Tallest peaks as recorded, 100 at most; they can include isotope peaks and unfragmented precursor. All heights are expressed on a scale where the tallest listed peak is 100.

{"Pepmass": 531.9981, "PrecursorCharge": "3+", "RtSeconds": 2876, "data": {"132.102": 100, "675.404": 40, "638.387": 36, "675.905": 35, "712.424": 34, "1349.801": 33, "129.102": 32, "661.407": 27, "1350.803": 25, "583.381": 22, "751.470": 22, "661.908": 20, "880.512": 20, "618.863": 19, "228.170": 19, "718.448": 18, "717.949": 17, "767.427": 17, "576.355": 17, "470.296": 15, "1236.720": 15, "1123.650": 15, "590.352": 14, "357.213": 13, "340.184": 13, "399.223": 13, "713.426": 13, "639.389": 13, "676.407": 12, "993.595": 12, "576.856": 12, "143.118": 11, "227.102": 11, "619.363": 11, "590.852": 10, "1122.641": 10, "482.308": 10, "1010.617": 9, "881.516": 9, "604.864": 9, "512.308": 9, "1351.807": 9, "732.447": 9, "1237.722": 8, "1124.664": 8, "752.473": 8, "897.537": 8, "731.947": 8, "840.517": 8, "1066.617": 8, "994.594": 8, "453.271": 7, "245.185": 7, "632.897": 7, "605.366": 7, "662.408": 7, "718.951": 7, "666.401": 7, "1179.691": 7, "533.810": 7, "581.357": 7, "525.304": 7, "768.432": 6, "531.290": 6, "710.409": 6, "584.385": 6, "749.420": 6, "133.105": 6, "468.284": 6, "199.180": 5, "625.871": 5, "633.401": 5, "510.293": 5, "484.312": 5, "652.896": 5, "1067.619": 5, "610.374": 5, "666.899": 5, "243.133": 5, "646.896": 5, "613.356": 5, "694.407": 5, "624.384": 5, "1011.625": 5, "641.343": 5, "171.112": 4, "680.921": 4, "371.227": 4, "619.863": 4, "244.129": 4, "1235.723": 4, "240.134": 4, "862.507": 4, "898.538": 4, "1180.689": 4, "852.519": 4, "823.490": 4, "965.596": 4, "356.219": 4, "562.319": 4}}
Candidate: VKELLEKPEILGII - 95%
Mods: none
Elemental formula: C75H132N16O21
Matched intensity: 54%
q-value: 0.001
Order taken from the database: V1-K2, P8-E9
Peak identities: 132.10 = y1, 133.11 = y1 isotope, 143.12 = LG-CO internal, 171.11 = LG internal, 227.10 = PE internal, 228.17 = b2, 243.13 = EL internal, 245.19 = y2, 340.18 = b3-NH3, 356.22 = ELL internal, 357.21 = b3, 371.23 = KEL internal, 453.27 = b4-NH3, 468.28 = LEKP internal, 470.30 = b4, 484.31 = KELL internal, 510.29 = PEILG internal, 533.81 = b9^2+, 583.38 = b5, 584.39 = b5 isotope, 590.35 = b10^2+, 590.85 = b10^2+ isotope, 638.39 = b11-NH3^2+, 646.90 = b11^2+, 666.40 = b12-H2O^2+, 666.90 = b12-H2O^2+ isotope, 675.40 = b12^2+, 675.91 = b12^2+ isotope, 676.41 = b12^2+ 2nd isotope, 694.41 = b6-H2O, 712.42 = b6, 713.43 = b6 isotope, 731.95 = b13^2+, 732.45 = b13^2+ isotope, 823.49 = b7-NH3, 840.52 = b7, 993.60 = y9-H2O, 994.59 = y9-H2O isotope, 1066.62 = b9, 1067.62 = b9 isotope, 1179.69 = b10, 1180.69 = b10 isotope, 1349.80 = b12, 1350.80 = b12 isotope, 1351.81 = b12 2nd isotope

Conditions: The protease here was trypsin. Instrument: LTQ Orbitrap Elite, HCD.